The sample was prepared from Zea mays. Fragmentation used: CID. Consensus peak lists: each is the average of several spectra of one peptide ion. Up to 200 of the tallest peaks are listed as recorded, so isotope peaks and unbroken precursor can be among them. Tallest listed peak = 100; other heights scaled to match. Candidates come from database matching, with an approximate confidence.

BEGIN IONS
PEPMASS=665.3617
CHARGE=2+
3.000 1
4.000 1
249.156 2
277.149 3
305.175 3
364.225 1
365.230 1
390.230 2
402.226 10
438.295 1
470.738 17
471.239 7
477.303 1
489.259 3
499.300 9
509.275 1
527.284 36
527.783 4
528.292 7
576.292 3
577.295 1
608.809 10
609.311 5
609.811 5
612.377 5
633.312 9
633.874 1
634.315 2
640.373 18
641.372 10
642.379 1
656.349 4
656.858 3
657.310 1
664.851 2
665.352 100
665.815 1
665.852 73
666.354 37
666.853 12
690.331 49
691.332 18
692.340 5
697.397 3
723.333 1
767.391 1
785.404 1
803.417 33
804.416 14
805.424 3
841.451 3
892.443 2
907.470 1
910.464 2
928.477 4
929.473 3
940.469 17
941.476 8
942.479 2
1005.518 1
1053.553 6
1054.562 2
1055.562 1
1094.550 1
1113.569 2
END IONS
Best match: LYLHIGGSSPSAK - very high, 99%
Modifications: none; Monoisotopic mass: 1328.7089 Da; Explained intensity: 97%; Residues whose order the peaks leave open: S11-K13
Matched peaks: 249.16 (a2); 277.15 (b2); 305.18 (y3); 364.23 (internal LHI); 390.23 (b3); 402.23 (y4); 470.74 (y10++); 471.24 (y10++ isotope); 489.26 (y5); 499.30 (a4); 509.28 (b4-H2O); 527.28 (b4); 528.29 (b4 isotope); 576.29 (y6); 577.30 (y6 isotope); 608.81 (y12++); 609.31 (y12++ isotope); 609.81 (y12++ 2nd isotope); 612.38 (a5); 633.31 (y7); 634.32 (y7 isotope); 640.37 (b5); 641.37 (b5 isotope); 642.38 (b5 2nd isotope); 656.35 (p-H2O++); 656.86 (p-H2O++ isotope); 665.35 (p++); 665.85 (p++ isotope); 666.35 (p++ 2nd isotope); 666.85 (p++ 3rd isotope); 690.33 (y8); 691.33 (y8 isotope); 692.34 (y8 2nd isotope); 697.40 (b6); 785.40 (y9-H2O); 803.42 (y9); 804.42 (y9 isotope); 805.42 (y9 2nd isotope); 841.45 (b8); 910.46 (b9-H2O); 928.48 (b9); 929.47 (b9 isotope); 940.47 (y10); 941.48 (y10 isotope); 942.48 (y10 2nd isotope); 1053.55 (y11); 1054.56 (y11 isotope); 1055.56 (y11 2nd isotope); 1094.55 (b11-H2O)